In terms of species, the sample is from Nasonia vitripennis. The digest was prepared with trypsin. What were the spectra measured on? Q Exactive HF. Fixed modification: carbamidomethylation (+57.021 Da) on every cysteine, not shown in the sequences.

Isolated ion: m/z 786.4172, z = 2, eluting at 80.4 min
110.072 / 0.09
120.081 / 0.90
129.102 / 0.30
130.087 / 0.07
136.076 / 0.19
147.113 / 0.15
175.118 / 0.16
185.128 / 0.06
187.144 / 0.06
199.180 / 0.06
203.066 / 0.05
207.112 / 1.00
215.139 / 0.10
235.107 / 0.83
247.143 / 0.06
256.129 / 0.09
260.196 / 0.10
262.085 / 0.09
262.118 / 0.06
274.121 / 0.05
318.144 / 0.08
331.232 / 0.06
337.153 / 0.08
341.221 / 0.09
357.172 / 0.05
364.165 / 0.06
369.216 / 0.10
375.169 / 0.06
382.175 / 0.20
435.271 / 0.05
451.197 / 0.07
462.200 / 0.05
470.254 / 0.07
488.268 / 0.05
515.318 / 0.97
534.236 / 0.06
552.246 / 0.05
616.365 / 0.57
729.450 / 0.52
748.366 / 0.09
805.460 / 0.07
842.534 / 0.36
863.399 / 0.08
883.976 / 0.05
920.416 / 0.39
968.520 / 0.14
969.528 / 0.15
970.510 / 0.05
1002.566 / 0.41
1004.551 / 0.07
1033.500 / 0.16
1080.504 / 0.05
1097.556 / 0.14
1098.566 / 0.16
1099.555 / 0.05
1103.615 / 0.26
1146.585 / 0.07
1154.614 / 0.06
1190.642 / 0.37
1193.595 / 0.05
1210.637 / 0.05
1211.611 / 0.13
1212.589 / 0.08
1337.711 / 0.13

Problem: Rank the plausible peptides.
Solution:
#1 SFFSTCILTPSAIK - 0.90

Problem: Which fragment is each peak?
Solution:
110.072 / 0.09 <?>
120.081 / 0.90 <Imm-F>
129.102 / 0.30 <y1-H2O>
130.087 / 0.07 <y1-NH3>
136.076 / 0.19 <?>
147.113 / 0.15 <y1>
175.118 / 0.16 <?>
185.128 / 0.06 <AI internal>
187.144 / 0.06 <LT-CO internal>
199.180 / 0.06 <?>
203.066 / 0.05 <?>
207.112 / 1.00 <a2>
215.139 / 0.10 <LT internal>
235.107 / 0.83 <b2>
247.143 / 0.06 <?>
256.129 / 0.09 <PSA internal>
260.196 / 0.10 <y2>
262.085 / 0.09 <TC internal>
262.118 / 0.06 <?>
274.121 / 0.05 <CI internal>
318.144 / 0.08 <?>
331.232 / 0.06 <y3>
337.153 / 0.08 <?>
341.221 / 0.09 <?>
357.172 / 0.05 <?>
364.165 / 0.06 <b3-H2O>
369.216 / 0.10 <?>
375.169 / 0.06 <TCI internal>
382.175 / 0.20 <b3>
435.271 / 0.05 <?>
451.197 / 0.07 <b4-H2O>
462.200 / 0.05 <STCI internal>
470.254 / 0.07 <?>
488.268 / 0.05 <?>
515.318 / 0.97 <y5>
534.236 / 0.06 <?>
552.246 / 0.05 <b5-H2O>
616.365 / 0.57 <y6>
729.450 / 0.52 <y7>
748.366 / 0.09 <?>
805.460 / 0.07 <?>
842.534 / 0.36 <y8>
863.399 / 0.08 <?>
883.976 / 0.05 <?>
920.416 / 0.39 <?>
968.520 / 0.14 <?>
969.528 / 0.15 <?>
970.510 / 0.05 <?>
1002.566 / 0.41 <y9>
1004.551 / 0.07 <?>
1033.500 / 0.16 <?>
1080.504 / 0.05 <?>
1097.556 / 0.14 <?>
1098.566 / 0.16 <?>
1099.555 / 0.05 <?>
1103.615 / 0.26 <y10>
1146.585 / 0.07 <?>
1154.614 / 0.06 <?>
1190.642 / 0.37 <y11>
1193.595 / 0.05 <?>
1210.637 / 0.05 <?>
1211.611 / 0.13 <?>
1212.589 / 0.08 <?>
1337.711 / 0.13 <y12>

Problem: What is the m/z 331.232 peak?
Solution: The peak at m/z 331.232 is assigned to y3, which represents the last 3 residues (AIK), charge 1+.

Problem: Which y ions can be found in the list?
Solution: y1, y2, y3, y5, y6, y7, y8, y9, y10, y11 and y12.

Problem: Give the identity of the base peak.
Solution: The peak at m/z 207.112 is assigned to a2, which represents the first 2 residues (SF), charge 1+, minus CO.

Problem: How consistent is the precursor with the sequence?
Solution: The calculated m/z equals 786.4105; accordingly, the error equals +8.5 ppm.